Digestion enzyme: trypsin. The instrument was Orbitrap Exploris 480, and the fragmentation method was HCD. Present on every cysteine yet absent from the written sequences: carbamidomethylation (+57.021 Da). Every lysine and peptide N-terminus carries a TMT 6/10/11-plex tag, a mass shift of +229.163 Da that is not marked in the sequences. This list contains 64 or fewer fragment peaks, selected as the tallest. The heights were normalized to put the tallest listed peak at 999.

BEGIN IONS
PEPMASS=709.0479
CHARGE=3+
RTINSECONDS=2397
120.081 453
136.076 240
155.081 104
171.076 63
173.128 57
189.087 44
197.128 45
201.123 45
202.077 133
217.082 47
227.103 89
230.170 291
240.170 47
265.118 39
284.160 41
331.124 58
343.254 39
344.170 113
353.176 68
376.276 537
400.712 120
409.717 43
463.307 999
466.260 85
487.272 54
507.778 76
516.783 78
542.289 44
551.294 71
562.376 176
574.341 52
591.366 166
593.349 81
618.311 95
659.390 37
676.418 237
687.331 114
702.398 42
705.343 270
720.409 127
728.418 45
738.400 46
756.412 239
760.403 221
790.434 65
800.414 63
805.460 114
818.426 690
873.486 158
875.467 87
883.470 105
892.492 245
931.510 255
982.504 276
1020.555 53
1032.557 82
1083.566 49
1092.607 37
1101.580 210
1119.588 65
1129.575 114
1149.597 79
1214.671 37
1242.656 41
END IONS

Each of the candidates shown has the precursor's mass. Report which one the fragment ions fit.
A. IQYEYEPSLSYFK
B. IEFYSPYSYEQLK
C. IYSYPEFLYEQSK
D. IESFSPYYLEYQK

C
b and y ions matched: 3 for A, 3 for B, 11 for C and 2 for D.

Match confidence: confident
Assigned peaks: 120.081: F immonium, 136.076: Y immonium, 230.170: whole tag, 343.254: b1, 376.276: y1, 463.307: y2, 574.341: y3-NH3, 591.366: y3, 593.349: b3, 702.398: y4-H2O, 720.409: y4, 728.418: a4, 738.400: b4-H2O, 756.412: b4, 883.470: y5, 982.504: b6, 1101.580: a7, 1129.575: b7, 1214.671: a8, 1242.656: b8
Likely co-fragmented peptide: EQMSLITSISENVSK [z=3] - 487.272: b2, 562.376: y3, 618.311: b3, 676.418: y4, 705.343: b4, 805.460: y5, 818.426: b5, 892.492: y6, 931.510: b6, 1032.557: b7, 1092.607: y8, 1119.588: b8